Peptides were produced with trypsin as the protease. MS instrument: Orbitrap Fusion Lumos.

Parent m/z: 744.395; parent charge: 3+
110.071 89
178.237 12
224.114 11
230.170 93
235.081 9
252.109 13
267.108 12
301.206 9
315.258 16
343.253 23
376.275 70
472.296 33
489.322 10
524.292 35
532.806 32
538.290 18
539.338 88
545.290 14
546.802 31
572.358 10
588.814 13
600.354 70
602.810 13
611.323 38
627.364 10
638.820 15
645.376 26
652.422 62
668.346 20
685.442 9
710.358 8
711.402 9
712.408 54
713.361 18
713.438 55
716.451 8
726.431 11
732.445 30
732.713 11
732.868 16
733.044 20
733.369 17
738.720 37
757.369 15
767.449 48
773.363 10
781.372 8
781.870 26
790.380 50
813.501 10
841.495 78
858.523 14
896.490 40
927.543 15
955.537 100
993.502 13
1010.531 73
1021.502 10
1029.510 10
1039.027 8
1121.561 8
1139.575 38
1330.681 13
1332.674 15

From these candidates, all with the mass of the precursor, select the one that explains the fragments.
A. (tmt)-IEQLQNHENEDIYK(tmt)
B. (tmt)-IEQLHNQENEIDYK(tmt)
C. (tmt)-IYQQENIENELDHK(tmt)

Option A. Count the b and y ions that match: 19 for A, 14 for B and 2 for C.

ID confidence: very strong, 99%
Assignments: immonium H 110.071 | int NH-CO 224.114 | tag ion 230.170 | int NH 252.109 | int HE 267.108 | a1 315.258 | b1 343.253 | y1 376.275 | b2 472.296 | b7-NH3++ 538.290 | y2 539.338 | b7++ 546.802 | a3 572.358 | b3 600.354 | b8-NH3++ 602.810 | b8++ 611.323 | y8++ 638.820 | y3 652.422 | b9++ 668.346 | a4 685.442 | b4 713.438 | b10++ 732.868 | b10++ M+1 733.369 | precursor-NH3+++ 738.720 | y4 767.449 | b11-H2O++ 781.372 | b11-NH3++ 781.870 | b11++ 790.380 | a5 813.501 | b5 841.495 | y5 896.490 | a6 927.543 | b6 955.537 | y6-NH3 993.502 | y6 1010.531 | y7-H2O 1121.561 | y7 1139.575